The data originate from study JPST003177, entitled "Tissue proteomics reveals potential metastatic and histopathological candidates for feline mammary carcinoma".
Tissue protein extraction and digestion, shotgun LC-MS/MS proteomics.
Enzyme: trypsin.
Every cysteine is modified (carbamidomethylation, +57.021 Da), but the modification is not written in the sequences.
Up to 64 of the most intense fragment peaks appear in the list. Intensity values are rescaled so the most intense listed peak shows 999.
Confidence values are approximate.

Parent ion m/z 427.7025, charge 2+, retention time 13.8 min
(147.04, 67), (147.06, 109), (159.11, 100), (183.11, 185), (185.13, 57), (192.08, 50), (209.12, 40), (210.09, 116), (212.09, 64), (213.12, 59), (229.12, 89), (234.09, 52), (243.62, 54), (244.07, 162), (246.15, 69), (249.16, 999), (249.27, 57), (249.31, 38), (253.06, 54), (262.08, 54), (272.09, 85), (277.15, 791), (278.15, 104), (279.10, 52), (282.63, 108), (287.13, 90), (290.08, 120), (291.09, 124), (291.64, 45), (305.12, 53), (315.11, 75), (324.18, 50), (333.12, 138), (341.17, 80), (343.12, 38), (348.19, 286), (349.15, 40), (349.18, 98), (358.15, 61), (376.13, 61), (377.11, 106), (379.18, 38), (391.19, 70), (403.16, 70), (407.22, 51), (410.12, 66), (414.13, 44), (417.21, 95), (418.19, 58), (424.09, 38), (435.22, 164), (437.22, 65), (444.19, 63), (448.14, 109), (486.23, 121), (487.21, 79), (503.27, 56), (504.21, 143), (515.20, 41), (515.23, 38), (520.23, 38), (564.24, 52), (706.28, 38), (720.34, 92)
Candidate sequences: {"LYAM(ox)NNI": "moderate, 75%"}
Precursor neutral mass: 853.390 Da
Interpreted peaks: 229.12 (y(2)-NH3), 246.15 (y(2)), 249.16 (a(2)), 277.15 (b(2)), 348.19 (b(3)), 376.13 (internal M(ox)NN), 706.28 (b(6)-NH3)